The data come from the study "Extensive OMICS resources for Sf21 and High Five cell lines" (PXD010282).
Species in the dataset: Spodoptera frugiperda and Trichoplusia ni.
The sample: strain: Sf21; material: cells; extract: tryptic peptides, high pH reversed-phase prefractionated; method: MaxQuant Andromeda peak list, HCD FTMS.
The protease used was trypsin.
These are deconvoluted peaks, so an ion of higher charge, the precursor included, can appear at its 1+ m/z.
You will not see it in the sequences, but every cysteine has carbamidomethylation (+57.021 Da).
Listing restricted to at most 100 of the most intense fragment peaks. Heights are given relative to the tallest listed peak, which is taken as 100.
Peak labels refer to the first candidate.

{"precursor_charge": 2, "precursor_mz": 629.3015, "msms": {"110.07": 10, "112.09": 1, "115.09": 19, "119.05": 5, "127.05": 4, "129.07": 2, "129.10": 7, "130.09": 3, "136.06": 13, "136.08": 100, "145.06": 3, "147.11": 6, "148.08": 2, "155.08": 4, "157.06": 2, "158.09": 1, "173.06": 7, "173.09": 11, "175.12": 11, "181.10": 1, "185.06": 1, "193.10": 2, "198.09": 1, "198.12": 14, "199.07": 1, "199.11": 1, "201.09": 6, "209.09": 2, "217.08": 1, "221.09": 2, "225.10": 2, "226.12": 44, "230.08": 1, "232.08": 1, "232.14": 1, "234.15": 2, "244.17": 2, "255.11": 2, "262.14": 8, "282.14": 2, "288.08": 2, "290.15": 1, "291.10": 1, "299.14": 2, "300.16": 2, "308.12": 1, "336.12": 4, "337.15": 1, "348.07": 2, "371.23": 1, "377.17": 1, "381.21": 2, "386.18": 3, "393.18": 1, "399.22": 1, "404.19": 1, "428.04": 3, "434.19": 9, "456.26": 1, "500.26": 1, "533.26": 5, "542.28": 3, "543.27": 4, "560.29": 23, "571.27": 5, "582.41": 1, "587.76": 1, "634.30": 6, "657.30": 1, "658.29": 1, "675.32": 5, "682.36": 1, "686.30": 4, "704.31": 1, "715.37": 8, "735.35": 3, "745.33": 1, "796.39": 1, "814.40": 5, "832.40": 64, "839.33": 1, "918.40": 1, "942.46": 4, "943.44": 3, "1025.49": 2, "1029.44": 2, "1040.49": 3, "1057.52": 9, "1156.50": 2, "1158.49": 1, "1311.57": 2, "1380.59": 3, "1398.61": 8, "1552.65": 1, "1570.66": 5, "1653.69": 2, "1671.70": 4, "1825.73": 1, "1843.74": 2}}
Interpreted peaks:
147.11  y1+ +K
262.14  y2+ +D
377.17  y3+ +D
434.19  y4+ +G
533.26  y5+ +V
634.30  y6+ +T
735.35  y7+ +T
832.40  y8+ +P
1057.52  y10+ +PQ
201.09  b2+ +AE
129.10  y1-H2O+
130.09  y1-NH3+
814.40  y8-H2O+
942.46  y9-H2O+
943.44  y9-NH3+
1040.49  y10-NH3+
173.09  a2+
282.14  internal-PTT-H2O
288.08  internal-GDD
300.16  internal-PTT
399.22  internal-PTTV
571.27  internal-PTTVGD
Proposed peptide: AEPQPTTVGDDK
Chance of being right: 0.99
PTMs: none
Share of listed intensity explained: 30%
Bond coverage: 9 of 11
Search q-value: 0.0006
Precursor neutral mass: 1256.588 Da
Residues whose order the peaks leave open: A1-E2, P3-Q4